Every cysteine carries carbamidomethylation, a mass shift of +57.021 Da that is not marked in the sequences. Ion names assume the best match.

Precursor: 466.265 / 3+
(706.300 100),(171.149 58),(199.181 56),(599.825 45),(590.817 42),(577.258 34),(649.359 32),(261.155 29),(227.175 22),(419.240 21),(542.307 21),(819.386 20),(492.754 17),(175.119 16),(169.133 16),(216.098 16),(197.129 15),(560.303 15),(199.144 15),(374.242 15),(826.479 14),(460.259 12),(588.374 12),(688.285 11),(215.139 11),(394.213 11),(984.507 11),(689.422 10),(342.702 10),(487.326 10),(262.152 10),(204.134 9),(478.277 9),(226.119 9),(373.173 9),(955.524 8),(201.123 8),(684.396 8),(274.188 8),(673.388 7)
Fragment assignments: 171.149: a_2+; 199.181: int. II-CO; 599.825: y_11++; 590.817: y_11-H2O++; 649.359: y_12++; 261.155: y_3+; 227.175: int. II; 542.307: y_10++; 197.129: int. TI-H2O; 560.303: b_10-NH3++; 199.144: b_2+; 374.242: y_4+; 826.479: y_8+; 460.259: p-H2O+++; 588.374: y_6+; 215.139: int. TI; 689.422: y_7+; 487.326: y_5+; 204.134: y_2+; 373.173: int. DKE; 955.524: y_9+
Top candidate: VVDKEHTTIIGGK
Chance of being right: 0.99
Other contenders: n/a
Formula: C61H105N17O20
Explained intensity: 57%
Cleavages seen: 11 of 12
Source protein: Chaperonin GroEL (groEL, O67943)
Residues: 324-336
Protein's organism: Aquifex aeolicus
Residues the ladder does not order: G12-K13

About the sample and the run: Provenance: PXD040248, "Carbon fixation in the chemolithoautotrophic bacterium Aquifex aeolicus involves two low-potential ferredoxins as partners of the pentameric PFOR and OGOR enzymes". Organism: Aquifex aeolicus. Recorded for this sample: strain: VF5; material: cells; medium: SME mineral medium with thiosulfate under H2/CO2; time: late exponential phase; extract: total protein extract (5% SDS), S-Trap digestion. The proteins were cleaved with trypsin. Acquired on Q Exactive with HCD.